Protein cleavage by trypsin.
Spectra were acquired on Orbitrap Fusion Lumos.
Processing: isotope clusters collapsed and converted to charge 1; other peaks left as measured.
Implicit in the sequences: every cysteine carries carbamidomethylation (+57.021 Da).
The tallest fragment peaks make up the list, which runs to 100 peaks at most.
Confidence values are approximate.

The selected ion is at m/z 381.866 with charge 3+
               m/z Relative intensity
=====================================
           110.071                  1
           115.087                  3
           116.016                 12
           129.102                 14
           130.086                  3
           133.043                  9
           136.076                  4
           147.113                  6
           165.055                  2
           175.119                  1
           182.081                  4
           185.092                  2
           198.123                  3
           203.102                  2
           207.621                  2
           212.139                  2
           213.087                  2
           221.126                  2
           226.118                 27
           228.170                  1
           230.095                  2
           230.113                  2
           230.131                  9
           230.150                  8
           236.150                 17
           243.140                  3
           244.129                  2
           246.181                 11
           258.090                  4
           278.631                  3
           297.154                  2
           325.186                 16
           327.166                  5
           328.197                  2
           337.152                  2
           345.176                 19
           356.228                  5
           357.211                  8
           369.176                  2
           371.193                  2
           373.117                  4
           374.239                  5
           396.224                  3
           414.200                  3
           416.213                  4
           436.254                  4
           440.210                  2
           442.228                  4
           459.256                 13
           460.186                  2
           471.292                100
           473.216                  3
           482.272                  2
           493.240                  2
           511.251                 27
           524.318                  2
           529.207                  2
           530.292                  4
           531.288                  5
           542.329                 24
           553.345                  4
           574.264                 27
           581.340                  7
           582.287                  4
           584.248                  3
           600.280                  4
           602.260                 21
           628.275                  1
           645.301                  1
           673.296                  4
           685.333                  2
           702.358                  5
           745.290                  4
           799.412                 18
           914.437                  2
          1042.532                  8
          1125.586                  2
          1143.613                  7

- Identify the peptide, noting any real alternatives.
  TKDPCVPQAK
Match confidence: very strong, 98%

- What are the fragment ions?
  129.102 = y_1-H2O; 130.086 = y_1-NH3; 133.043 = imm(C(cam)); 147.113 = y_1; 212.139 = b_2-H2O; 230.150 = b_2; 297.154 = internal PQA; 325.186 = internal VPQ; 327.166 = b_3-H2O; 328.197 = y_3-H2O; 345.176 = b_3; 373.117 = internal DPC; 396.224 = internal VPQA; 442.228 = b_4; 542.329 = y_5; 574.264 = a_5; 584.248 = b_5-H2O; 602.260 = b_5; 685.333 = y_6-NH3; 702.358 = y_6; 799.412 = y_7; 914.437 = y_8; 1042.532 = y_9

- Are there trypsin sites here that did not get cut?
  Missed cleavage count: 1; located after K2.

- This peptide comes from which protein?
  Small proline-rich protein 4 (Sprr4, Q8CGN8), residues 40 to 49.

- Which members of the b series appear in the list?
  b2, b3, b4 and b5.